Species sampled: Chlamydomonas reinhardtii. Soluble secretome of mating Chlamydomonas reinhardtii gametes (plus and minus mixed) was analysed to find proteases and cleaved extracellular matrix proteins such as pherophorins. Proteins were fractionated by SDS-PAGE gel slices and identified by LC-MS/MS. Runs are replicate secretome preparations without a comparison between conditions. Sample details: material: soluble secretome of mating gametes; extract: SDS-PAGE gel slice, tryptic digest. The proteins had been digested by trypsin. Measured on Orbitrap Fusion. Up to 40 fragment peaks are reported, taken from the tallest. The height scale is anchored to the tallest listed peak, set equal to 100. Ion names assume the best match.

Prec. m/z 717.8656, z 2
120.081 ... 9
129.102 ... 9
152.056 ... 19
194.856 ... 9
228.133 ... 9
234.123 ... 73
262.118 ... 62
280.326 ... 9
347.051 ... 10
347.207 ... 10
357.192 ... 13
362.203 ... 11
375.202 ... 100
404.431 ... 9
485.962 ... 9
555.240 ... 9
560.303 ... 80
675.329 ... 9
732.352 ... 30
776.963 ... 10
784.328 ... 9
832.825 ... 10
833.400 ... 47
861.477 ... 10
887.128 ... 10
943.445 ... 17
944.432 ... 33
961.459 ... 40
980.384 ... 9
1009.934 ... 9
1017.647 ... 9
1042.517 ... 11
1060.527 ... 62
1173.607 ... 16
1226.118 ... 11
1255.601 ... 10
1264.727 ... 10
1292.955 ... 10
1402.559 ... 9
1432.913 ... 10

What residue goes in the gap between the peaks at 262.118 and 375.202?
The difference is 113.084, which corresponds to leucine or isoleucine (L/I), residue mass 113.084.

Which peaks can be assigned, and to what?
{"120.081": "immonium F", "129.102": "y1-H2O", "228.133": "int VQ", "234.123": "a2", "262.118": "b2", "347.207": "a3", "357.192": "b3-H2O", "362.203": "y4", "375.202": "b3", "560.303": "y6", "675.329": "y7", "732.352": "y8", "833.400": "y9", "943.445": "y10-H2O", "944.432": "y10-NH3", "961.459": "y10", "1042.517": "y11-H2O", "1060.527": "y11", "1173.607": "y12"}

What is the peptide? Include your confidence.
NFIVQTGDPTGTGK
Assignment confidence: 99%